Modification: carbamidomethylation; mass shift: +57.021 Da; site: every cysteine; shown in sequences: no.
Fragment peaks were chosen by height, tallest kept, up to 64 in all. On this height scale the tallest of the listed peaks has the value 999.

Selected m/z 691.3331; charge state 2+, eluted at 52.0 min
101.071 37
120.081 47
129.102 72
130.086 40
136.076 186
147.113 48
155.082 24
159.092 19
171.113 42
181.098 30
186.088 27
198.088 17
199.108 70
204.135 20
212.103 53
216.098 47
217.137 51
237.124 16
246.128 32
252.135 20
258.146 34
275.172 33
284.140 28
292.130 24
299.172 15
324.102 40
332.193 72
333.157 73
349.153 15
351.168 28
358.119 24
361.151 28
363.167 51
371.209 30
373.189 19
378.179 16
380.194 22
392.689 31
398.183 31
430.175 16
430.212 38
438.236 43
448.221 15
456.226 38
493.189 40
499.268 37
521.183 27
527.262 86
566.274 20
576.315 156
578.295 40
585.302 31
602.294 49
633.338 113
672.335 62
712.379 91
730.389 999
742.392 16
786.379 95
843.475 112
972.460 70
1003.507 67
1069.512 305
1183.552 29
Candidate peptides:
#1 TPNPWNSFYQK - 99%
Mods: none
Monoisotopic mass: 1380.6463 Da
Precursor error: +3.9 ppm
Bond coverage: 9 of 10
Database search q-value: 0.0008
Measured neutral mass: 1380.652 Da
Order taken from the database: T1-P2
Ions assigned: 147.113: y1 | 275.172: y2 | 438.236: y3 | 585.302: y4 | 672.335: y5 | 786.379: y6 | 972.460: y7 | 1069.512: y8 | 1183.552: y9 | 199.108: b2 | 129.102: y1-H2O | 130.086: y1-NH3 | 258.146: y2-NH3 | 181.098: b2-H2O | 171.113: a2 | 349.153: internal NSF | 398.183: internal NPW | 101.071: imm. Q | 120.081: imm. F | 136.076: imm. Y | 159.092: imm. W
Probable second peptide in the scan: GGTYCIPGPFGAGK, 2+, precursor 691.33. Ions: 204.135: y2 | 216.098: b3 | 332.193: y4 | 576.315: y6 | 633.338: y7 | 730.389: y8 | 843.475: y9 | 1003.507: y10

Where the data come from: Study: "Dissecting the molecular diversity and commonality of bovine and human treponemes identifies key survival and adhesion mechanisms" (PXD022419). Recorded for this sample: organism: Treponema phagedenis; material: cell pellet. The digestion used trypsin. Instrument for these spectra: Q Exactive.